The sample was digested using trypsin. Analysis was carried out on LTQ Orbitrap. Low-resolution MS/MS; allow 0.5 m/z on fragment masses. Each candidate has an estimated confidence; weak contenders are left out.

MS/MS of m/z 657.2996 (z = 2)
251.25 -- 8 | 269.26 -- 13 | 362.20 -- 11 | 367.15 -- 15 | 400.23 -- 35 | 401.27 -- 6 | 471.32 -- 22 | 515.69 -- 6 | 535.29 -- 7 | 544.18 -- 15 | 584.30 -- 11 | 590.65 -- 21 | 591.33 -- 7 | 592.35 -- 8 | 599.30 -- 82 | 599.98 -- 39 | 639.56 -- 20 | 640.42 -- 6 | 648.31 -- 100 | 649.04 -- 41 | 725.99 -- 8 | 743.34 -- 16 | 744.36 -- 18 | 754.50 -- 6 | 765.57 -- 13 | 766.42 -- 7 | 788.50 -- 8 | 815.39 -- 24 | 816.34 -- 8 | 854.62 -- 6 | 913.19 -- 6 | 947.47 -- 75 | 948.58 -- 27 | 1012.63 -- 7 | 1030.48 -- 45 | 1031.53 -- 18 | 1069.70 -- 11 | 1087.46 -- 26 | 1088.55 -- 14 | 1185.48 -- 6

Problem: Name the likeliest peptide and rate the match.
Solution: KGT(+79.97)GFSFFGTGK
Conf.: 95%

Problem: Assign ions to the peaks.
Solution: prec-H2O 2+ at 648.31; y9 at 947.47; y10-H3PO4 at 1030.48; y9 M+1 at 948.58; y11-H3PO4 at 1087.46; y10-H3PO4 M+1 at 1031.53; y7 at 743.34; y11-H3PO4 2+ at 544.18; b3 at 367.15; y11-H3PO4 M+1 at 1088.55; b3-H3PO4 at 269.26; b11-H3PO4 at 1069.70; y4 at 362.20; b11 2+ or y11-H2O 2+ at 584.30; b10-H3PO4 at 1012.63; b11-H3PO4 2+ at 535.29; y10-H3PO4 2+ at 515.69; y11 at 1185.48; b8-H3PO4 at 854.62

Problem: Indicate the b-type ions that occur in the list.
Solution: b3.

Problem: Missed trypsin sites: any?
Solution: 1 (after K1).